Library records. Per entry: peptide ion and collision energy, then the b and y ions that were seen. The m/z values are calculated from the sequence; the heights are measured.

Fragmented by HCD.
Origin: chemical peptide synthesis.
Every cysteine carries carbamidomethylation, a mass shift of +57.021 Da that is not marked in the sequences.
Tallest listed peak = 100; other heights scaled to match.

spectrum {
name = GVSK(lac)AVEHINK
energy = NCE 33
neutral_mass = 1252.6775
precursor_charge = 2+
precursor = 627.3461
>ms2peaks
147.113 (rel. 13) (y1)
157.097 (rel. 31) (b2)
244.129 (rel. 13) (b3)
258.145 (rel. 1) (b5++)
261.156 (rel. 38) (y2)
374.240 (rel. 15) (y3)
444.245 (rel. 3) (b4)
497.272 (rel. 7) (b9++)
505.785 (rel. 16) (y8++)
511.299 (rel. 33) (y4)
515.282 (rel. 6) (b5)
549.301 (rel. 38) (y9++)
598.835 (rel. 2) (y10++)
614.351 (rel. 2) (b6)
640.341 (rel. 33) (y5)
739.410 (rel. 44) (y6)
743.393 (rel. 3) (b7)
810.447 (rel. 100) (y7)
880.452 (rel. 13) (b8)
993.536 (rel. 11) (b9)
1010.563 (rel. 17) (y8)
1097.595 (rel. 54) (y9)
1107.579 (rel. 5) (b10)
}

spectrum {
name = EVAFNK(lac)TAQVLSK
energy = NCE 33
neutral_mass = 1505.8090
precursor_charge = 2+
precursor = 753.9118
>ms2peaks
147.113 (rel. 30) (y1)
229.118 (rel. 67) (b2)
234.145 (rel. 62) (y2)
300.155 (rel. 35) (b3)
347.229 (rel. 54) (y3)
446.297 (rel. 30) (y4)
473.782 (rel. 3) (y8++)
530.803 (rel. 7) (y9++)
561.267 (rel. 4) (b5)
574.356 (rel. 23) (y5)
604.338 (rel. 4) (y10++)
645.393 (rel. 47) (y6)
746.441 (rel. 100) (y7)
761.383 (rel. 4) (b6)
933.468 (rel. 3) (b8)
946.557 (rel. 56) (y8)
1060.600 (rel. 76) (y9)
1207.668 (rel. 44) (y10)
1278.705 (rel. 36) (y11)
}

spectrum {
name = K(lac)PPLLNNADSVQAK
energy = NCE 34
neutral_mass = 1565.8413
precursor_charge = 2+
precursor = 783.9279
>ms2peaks
147.113 (rel. 11) (y1)
218.150 (rel. 14) (y2)
298.176 (rel. 23) (b2)
346.208 (rel. 13) (y3)
395.229 (rel. 19) (b3)
445.277 (rel. 4) (y4)
460.764 (rel. 1) (b8++)
508.313 (rel. 13) (b4)
532.309 (rel. 19) (y5)
621.397 (rel. 7) (b5)
635.344 (rel. 20) (y12++)
647.336 (rel. 7) (y6)
675.357 (rel. 5) (b12++)
683.870 (rel. 100) (y13++)
718.373 (rel. 8) (y7)
735.440 (rel. 2) (b6)
832.416 (rel. 11) (y8)
849.483 (rel. 1) (b7)
946.459 (rel. 21) (y9)
1035.547 (rel. 3) (b9)
1059.543 (rel. 30) (y10)
1122.579 (rel. 2) (b10)
1172.627 (rel. 9) (y11)
1221.647 (rel. 4) (b11)
1269.680 (rel. 75) (y12)
1349.706 (rel. 2) (b12)
1366.733 (rel. 7) (y13)
}

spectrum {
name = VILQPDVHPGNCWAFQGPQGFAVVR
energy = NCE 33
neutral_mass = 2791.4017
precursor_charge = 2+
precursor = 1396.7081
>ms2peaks
175.119 (rel. 46) (y1)
213.160 (rel. 100) (b2)
326.244 (rel. 37) (b3)
454.302 (rel. 27) (b4)
873.494 (rel. 55) (y8)
902.509 (rel. 30) (b8)
930.516 (rel. 65) (y9)
1058.574 (rel. 38) (y10)
1890.907 (rel. 53) (y17)
}

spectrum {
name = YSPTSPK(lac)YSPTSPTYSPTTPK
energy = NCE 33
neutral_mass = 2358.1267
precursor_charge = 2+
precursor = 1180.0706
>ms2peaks
147.113 (rel. 4) (y1)
244.166 (rel. 37) (y2)
251.103 (rel. 7) (b2)
345.213 (rel. 11) (y3)
449.203 (rel. 9) (b4)
536.235 (rel. 8) (b5)
543.314 (rel. 41) (y5)
630.346 (rel. 27) (y6)
793.409 (rel. 9) (y7)
833.404 (rel. 9) (b7)
912.457 (rel. 19) (y16++)
955.973 (rel. 6) (y17++)
991.509 (rel. 41) (y9)
1078.542 (rel. 11) (y10)
1276.642 (rel. 100) (y12)
1363.674 (rel. 72) (y13)
1526.737 (rel. 33) (y14)
1823.906 (rel. 29) (y16)
}

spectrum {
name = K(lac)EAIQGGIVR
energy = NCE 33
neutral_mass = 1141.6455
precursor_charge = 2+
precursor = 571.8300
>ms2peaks
175.119 (rel. 100) (y1)
274.187 (rel. 3) (y2)
330.166 (rel. 17) (b2)
401.203 (rel. 23) (b3)
444.293 (rel. 3) (y4)
501.314 (rel. 13) (y5)
629.373 (rel. 23) (y6)
742.457 (rel. 12) (y7)
813.494 (rel. 42) (y8)
942.537 (rel. 16) (y9)
}

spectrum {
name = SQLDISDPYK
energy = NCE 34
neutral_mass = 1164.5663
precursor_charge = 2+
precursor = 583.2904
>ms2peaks
147.113 (rel. 15) (y1)
216.098 (rel. 91) (b2)
310.176 (rel. 10) (y2)
329.182 (rel. 7) (b3)
407.229 (rel. 100) (y3)
444.209 (rel. 5) (b4)
522.256 (rel. 11) (y4)
557.293 (rel. 1) (b5)
609.288 (rel. 28) (y5)
722.372 (rel. 27) (y6)
837.399 (rel. 54) (y7)
950.483 (rel. 75) (y8)
}

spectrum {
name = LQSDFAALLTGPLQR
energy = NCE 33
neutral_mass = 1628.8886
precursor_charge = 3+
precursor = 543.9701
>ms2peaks
175.119 (rel. 15) (y1)
242.150 (rel. 14) (b2)
257.161 (rel. 13) (y4++)
285.672 (rel. 3) (y5++)
303.178 (rel. 4) (y2)
329.182 (rel. 3) (b3)
336.195 (rel. 3) (y6++)
416.262 (rel. 6) (y3)
444.209 (rel. 4) (b4)
513.314 (rel. 33) (y4)
570.336 (rel. 68) (y5)
591.277 (rel. 3) (b5)
662.314 (rel. 8) (b6)
671.383 (rel. 100) (y6)
733.352 (rel. 21) (b7)
784.468 (rel. 32) (y7)
846.436 (rel. 10) (b8)
897.552 (rel. 7) (y8)
968.589 (rel. 3) (y9)
}

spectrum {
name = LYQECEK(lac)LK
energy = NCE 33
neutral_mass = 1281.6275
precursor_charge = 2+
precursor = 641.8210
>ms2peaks
147.113 (rel. 100) (y1)
260.197 (rel. 47) (y2)
277.155 (rel. 50) (b2)
405.213 (rel. 21) (b3)
460.313 (rel. 53) (y3)
589.356 (rel. 21) (y4)
}